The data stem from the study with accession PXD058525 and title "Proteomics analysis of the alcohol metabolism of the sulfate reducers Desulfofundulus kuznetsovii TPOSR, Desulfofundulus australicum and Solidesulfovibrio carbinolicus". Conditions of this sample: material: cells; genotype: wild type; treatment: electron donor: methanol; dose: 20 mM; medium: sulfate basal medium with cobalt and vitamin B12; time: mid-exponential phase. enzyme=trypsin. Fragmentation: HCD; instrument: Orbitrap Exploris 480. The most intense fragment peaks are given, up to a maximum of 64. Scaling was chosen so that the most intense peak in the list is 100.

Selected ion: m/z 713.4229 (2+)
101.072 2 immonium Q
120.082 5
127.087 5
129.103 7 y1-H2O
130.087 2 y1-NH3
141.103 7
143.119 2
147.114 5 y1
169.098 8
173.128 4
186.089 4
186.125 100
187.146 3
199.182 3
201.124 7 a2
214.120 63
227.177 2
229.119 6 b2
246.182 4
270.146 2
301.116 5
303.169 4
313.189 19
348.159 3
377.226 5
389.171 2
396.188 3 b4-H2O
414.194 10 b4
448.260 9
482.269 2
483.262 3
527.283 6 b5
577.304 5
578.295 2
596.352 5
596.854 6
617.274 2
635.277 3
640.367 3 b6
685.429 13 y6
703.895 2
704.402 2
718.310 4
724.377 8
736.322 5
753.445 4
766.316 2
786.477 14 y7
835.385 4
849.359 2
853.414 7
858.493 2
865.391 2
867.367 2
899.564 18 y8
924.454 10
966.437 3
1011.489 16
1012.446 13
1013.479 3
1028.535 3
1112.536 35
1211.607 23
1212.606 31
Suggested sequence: IDGQIITPSQILK, probability 99%
Modifications: none; Monoisotopic mass: 1424.8239 Da; Mass error: +5.2 ppm; Cleavages seen: 6 of 12; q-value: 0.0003; Source protein: 2-oxoacid:acceptor oxidoreductase subunit alpha (C3Y92_08655, A0A4P6HJK0); Position in protein: 365-377; Observed mass: 1424.831 Da; Stretches of unproven order: I1-D2, G3-Q4, P8-L12
Further peaks fit a co-eluting peptide: NVVTSAEFEAMVK (2+, m/z 712.86): b2 214.120, y2 246.182, b3 313.189, y3 377.226, y4 448.260, y5 577.304, y6 724.377, y7 853.414, y8 924.454, y9 1011.489, y10 1112.536, y11 1211.607